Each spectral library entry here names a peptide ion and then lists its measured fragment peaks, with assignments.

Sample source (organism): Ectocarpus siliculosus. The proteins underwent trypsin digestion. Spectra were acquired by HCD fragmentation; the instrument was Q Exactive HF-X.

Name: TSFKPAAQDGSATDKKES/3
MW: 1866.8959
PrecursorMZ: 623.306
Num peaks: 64
129.103 100
131.082 22 int(SA-CO)
141.103 6 int(PA-CO)
143.082 10 int(AA)
147.113 5
159.077 22 int(SA)
161.092 31 a2
169.097 11 int(PA)
171.077 5 b2-H2O
175.120 8
189.087 30 b2
201.089 5
210.026 16
215.593 13
215.618 6
217.082 16 y2-H2O
240.135 11 int(PAA)
244.129 6 int(DK)
257.197 6 int(KK)
276.171 22 int(FK)
302.264 6
318.146 14 b3-H2O
354.184 5 y6++
360.706 5
363.190 16 y3
389.701 7 y7++
433.720 6
461.726 14 y9++
473.272 5 y4-H2O
483.222 13 int(PAAQD)
491.282 20 y4
519.246 7 y10++
585.794 8
591.282 6
602.319 5
606.306 12 y5
614.336 6 b6-H2O
617.301 5 precursor-H2O+++
617.634 8 precursor-NH3+++
632.342 7 b6
641.316 5
650.318 10
688.353 5
693.828 11 y14-H2O++
694.328 18 y14-NH3++
702.833 51 y14++
703.343 30
707.356 18 y6
758.385 9
760.380 5 y7-H2O
766.887 8 y15++
767.391 11 y15++ iso1
778.394 13 y7
831.437 9 b8
840.420 6 y16++
840.922 8 y16++ iso1
865.417 9 y8
884.430 7
914.403 5
922.449 19 y9
946.466 7 b9
1037.479 17 y10
1042.494 8
1170.567 5
How sure: 0.99

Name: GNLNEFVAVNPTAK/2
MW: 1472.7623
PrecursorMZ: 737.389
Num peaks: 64
102.056 17 immonium E
110.072 17
120.081 67 immonium F
129.103 50 y1-H2O
130.065 18
133.043 15
136.076 61
147.113 25 y1
155.045 13 b2-NH3
159.092 19
171.113 14
172.072 81 b2
175.119 32
176.020 21
183.149 29
211.144 13
218.151 13 y2
228.135 20
240.135 14
242.151 34
244.091 16
244.165 20
257.160 13 a3
261.126 14
272.172 22
276.103 13
285.156 24 b3
334.009 27
357.178 12 int(LNE)
369.189 17
382.173 16 b4-NH3
391.162 13 int(NEF)
409.233 11
416.251 82 y4
449.192 38
511.215 17 b5-NH3
516.256 12
528.239 17 b5
530.295 51 y5
541.289 16
541.614 13
580.322 26
612.256 68
629.362 32 y6
670.833 18
676.295 12
679.392 25
700.399 92 y7
706.345 33
711.326 47
799.468 59 y8
811.414 12
826.457 12
858.392 63
890.408 18
918.413 18
932.427 15
946.539 54 y9
959.439 100
1070.472 17
1075.584 20 y10
1087.498 58
1189.623 21 y11
1234.537 23
How sure: 0.99

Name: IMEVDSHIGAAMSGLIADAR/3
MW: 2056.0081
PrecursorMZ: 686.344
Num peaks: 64
145.050 12
147.059 13
147.113 18
152.056 20
169.134 48
175.107 12
175.122 18 y1
183.114 12
185.093 13
187.144 33
200.140 32
202.107 100
203.106 13
203.122 14
214.999 21
215.139 26
217.137 64 a2
228.136 24
231.116 15
242.150 14 int(IGA)
244.131 44
245.130 21 b2
246.156 59 y2
284.186 65
315.168 12
323.210 13
347.190 14
359.029 13
361.029 15
398.169 13
403.215 13
431.089 17
432.221 20 y4
478.229 14
485.286 38
486.290 41
545.304 53 y5
568.240 12
568.362 15
569.333 59
570.335 64
586.382 12
658.389 28 y6
693.380 48
705.887 12
715.413 19 y7
731.332 14
764.420 18
779.495 19
780.482 31
802.447 33 y8
807.444 28
811.415 14
811.927 13
862.966 12
863.457 15
871.471 41
900.518 17
906.954 21 y18++
928.006 20
928.511 25
1126.548 12
1132.582 40 y12
1245.664 12 y13
How sure: 0.99

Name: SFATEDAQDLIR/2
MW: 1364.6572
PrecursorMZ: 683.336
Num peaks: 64
101.071 13 immonium Q
102.055 36 immonium E
110.072 22
116.071 12
120.081 64 immonium F
123.117 14
129.103 55
130.087 13
133.043 18
136.076 40
147.058 14
147.113 20
159.092 18
173.093 14
175.119 37 y1
185.165 16
202.107 21
207.113 100 a2
235.108 74 b2
254.150 37
272.161 19
289.133 14
306.158 29
334.155 19
369.188 18
405.193 24
414.717 58
430.703 27
438.282 12
460.221 32
472.710 16
516.247 32
551.368 18
552.223 18
558.746 24
585.278 19
690.301 14
699.289 12
715.414 22 y6
731.377 14
763.389 24
768.313 15
794.448 12
822.382 14
828.429 28
830.436 34 y7
859.314 12
860.398 32
862.467 19
865.417 12
919.431 40
923.495 17
932.428 12
933.437 14
959.478 27 y8
960.496 12
993.523 25
994.521 35
1032.573 15
1060.529 35 y9
1073.459 16
1101.450 31
1116.478 17
1131.564 30 y10
How sure: 0.99

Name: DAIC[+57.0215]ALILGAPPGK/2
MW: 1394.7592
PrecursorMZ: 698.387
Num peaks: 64
101.071 4
102.055 5
110.072 8
120.081 27
123.117 11
129.103 20 y1-H2O
130.087 4 y1-NH3
133.044 6 immonium C(cam)
136.062 4
136.076 16
143.095 4
143.118 8 int(LG-CO)
147.113 8 y1
152.058 6
159.077 4 a2
159.092 10
171.113 6 int(LG)
173.092 4
173.129 3
175.119 10
185.165 13
187.072 10 b2
197.129 3
199.180 4
200.140 4
201.124 5
202.108 22
213.160 8
228.137 6
232.076 4 int(C[+57.0215]A)
270.145 8
284.187 4
284.684 3
285.184 5
300.156 8 b3
301.188 11 y3
302.288 5
327.131 4
345.158 11 int(AIC[+57.0215])
346.153 4
369.184 4
380.230 6 y4-H2O
398.241 100 y4
418.140 4
426.275 4
458.242 8 int(IC[+57.0215]AL)
467.229 6
485.288 6
526.301 16 y6
531.224 10 b5
639.385 13 y7
640.374 3
644.308 8 b6
655.310 4
752.469 10 y8
812.943 3
825.420 4
865.557 7 y9
929.499 5
933.445 4
936.600 9
983.465 5
1096.611 10 y11
1097.595 4
How sure: 0.99